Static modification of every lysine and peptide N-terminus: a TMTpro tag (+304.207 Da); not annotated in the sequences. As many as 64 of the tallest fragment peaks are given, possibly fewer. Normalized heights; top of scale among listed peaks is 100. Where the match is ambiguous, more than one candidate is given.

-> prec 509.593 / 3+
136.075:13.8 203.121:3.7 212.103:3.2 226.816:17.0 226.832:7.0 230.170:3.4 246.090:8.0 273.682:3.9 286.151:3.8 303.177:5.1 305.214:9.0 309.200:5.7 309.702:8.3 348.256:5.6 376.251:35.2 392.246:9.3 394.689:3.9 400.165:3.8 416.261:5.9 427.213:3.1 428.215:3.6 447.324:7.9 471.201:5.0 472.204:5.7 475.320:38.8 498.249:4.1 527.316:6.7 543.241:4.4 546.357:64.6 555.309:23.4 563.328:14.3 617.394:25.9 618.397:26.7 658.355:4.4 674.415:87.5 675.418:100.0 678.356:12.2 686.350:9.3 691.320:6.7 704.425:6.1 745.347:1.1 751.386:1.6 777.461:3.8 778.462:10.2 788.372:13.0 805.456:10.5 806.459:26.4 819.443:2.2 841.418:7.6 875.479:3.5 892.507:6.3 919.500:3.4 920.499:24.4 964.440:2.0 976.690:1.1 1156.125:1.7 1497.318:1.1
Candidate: SYMYDFIQR
Estimated probability: 0.99
PTMs: only the fixed ones | Formula: C64[13C]7H104N14[15N]2O19S | Calculated mass: 1525.7560 Da | Intensity explained: 17% | Neutral mass: 1525.757 Da | Order taken from the database: Q8-R9
Fragment annotation:
imm. Y	136.075
y2-17	286.151
y2	303.177
tag ion	305.214
b1	392.246
y3	416.261
a2	527.316
b2	555.309
y4	563.328
a3	658.355
y5	678.356
b3	686.350
y6	841.418
b5	964.440

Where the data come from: The digesting enzyme was trypsin. Source instrument: Orbitrap Fusion Lumos.